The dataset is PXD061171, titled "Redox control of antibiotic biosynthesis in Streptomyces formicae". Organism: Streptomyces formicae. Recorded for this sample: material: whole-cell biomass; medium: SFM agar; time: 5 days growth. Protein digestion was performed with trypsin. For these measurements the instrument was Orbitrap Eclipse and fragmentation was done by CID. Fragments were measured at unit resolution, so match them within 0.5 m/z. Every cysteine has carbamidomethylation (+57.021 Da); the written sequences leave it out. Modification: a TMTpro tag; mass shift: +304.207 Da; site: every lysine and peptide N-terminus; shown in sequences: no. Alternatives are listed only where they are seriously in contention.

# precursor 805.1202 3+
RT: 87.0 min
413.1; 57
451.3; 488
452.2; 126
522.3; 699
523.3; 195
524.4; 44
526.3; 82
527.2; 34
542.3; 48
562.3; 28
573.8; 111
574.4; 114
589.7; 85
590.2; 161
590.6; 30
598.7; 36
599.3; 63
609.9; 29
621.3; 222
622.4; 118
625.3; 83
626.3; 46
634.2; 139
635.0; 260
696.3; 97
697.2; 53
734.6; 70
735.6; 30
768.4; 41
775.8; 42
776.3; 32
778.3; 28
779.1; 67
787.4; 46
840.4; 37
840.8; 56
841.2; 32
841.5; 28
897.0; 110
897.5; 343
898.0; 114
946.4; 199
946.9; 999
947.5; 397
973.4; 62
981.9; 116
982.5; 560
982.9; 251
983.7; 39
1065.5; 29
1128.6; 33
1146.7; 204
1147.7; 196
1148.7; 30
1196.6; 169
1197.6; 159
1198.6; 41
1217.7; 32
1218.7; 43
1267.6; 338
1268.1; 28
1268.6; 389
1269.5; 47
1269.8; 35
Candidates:
- SGIFSGETLAPDAELVAK (99%)
Calculated monoisotopic mass: 2412.3397 Da; Precursor error: -0.4 ppm; Matched intensity: 62%; From protein: Carbamoyl phosphate synthase small chain (carA, A0A291Q454); Residues: 138-155; Species: Streptomyces formicae
Interpreted peaks:
413.1; 57 "none"
451.3; 488 "y1"
452.2; 126 "y1 13C"
522.3; 699 "y2"
523.3; 195 "y2 13C"
524.4; 44 "none"
526.3; 82 "none"
527.2; 34 "none"
542.3; 48 "none"
562.3; 28 "b3"
573.8; 111 "y8^2"
574.4; 114 "none"
589.7; 85 "b9-H2O^2"
590.2; 161 "none"
590.6; 30 "none"
598.7; 36 "none"
599.3; 63 "none"
609.9; 29 "none"
621.3; 222 "y3"
622.4; 118 "y3 13C"
625.3; 83 "b10-H2O^2"
626.3; 46 "none"
634.2; 139 "b10^2"
635.0; 260 "none"
696.3; 97 "none"
697.2; 53 "none"
734.6; 70 "y4"
735.6; 30 "y4 13C"
768.4; 41 "none"
775.8; 42 "b13^2"
776.3; 32 "none"
778.3; 28 "b5-H2O"
779.1; 67 "none"
787.4; 46 "none"
840.4; 37 "b14^2"
840.8; 56 "none"
841.2; 32 "none"
841.5; 28 "none"
897.0; 110 "b15^2"
897.5; 343 "none"
898.0; 114 "none"
946.4; 199 "none"
946.9; 999 "b16^2"
947.5; 397 "none"
973.4; 62 "none"
981.9; 116 "b17^2"
982.5; 560 "b7"
982.9; 251 "y16^2"
983.7; 39 "none"
1065.5; 29 "b8-H2O"
1128.6; 33 "y8-H2O"
1146.7; 204 "y8"
1147.7; 196 "none"
1148.7; 30 "none"
1196.6; 169 "b9"
1197.6; 159 "b9 13C"
1198.6; 41 "none"
1217.7; 32 "y9"
1218.7; 43 "none"
1267.6; 338 "b10"
1268.1; 28 "none"
1268.6; 389 "none"
1269.5; 47 "none"
1269.8; 35 "none"